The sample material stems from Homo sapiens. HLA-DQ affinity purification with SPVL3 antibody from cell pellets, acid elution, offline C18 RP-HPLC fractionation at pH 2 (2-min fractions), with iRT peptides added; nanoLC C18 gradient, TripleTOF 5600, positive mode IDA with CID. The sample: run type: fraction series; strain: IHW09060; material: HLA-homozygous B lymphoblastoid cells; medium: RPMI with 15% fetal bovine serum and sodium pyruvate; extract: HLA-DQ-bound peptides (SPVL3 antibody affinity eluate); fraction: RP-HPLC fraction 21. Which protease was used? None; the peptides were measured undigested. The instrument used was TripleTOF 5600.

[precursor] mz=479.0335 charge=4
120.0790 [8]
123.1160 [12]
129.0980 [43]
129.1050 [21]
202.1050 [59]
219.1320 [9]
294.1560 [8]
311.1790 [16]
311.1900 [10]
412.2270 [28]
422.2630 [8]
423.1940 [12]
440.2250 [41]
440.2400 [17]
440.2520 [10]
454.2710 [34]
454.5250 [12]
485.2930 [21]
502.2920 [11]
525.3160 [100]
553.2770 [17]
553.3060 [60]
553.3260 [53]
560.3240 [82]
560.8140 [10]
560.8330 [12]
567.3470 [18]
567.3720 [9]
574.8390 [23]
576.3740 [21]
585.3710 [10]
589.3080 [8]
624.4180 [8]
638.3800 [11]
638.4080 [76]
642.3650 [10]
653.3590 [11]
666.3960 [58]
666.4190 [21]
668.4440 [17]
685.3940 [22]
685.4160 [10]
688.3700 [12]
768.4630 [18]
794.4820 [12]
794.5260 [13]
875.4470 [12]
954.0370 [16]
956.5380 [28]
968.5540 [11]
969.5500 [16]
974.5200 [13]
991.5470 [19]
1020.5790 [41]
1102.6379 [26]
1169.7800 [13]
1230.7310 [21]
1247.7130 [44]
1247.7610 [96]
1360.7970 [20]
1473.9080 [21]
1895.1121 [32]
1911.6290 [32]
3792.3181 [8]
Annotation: 560.32 [y_5], 688.37 [y_6 +Q], 991.55 [y_8 +FR], 1247.71 [y_10 +KK], 1360.80 [y_11 +L], 454.27 [y_11+++], 1473.91 [y_12 +L], 311.18 [b_3 +GPR], 440.23 [b_4 +E], 553.31 [b_5 +L], 666.40 [b_6 +L], 794.48 [b_7 +K], 974.52 [y_8-NH3], 1102.64 [y_9-NH3], 1230.73 [y_10-NH3], 294.16 [b_3-NH3], 423.19 [b_4-NH3], 412.23 [a_4], 525.32 [a_5], 638.38 [parent+++], 120.08 [immonium F]
Top candidate: GPRELLKKFRQARSQV
Confidence: confident, 99%
PTMs: none
Elemental formula: C84H145N29O22
Theoretical neutral mass: 1912.1119 Da
Error: -3.7 ppm
Cleavages seen: 8 of 15
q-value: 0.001
Taxon: Homo sapiens
Order not shown by the fragments: G1-R3, F9-R10, A12-V16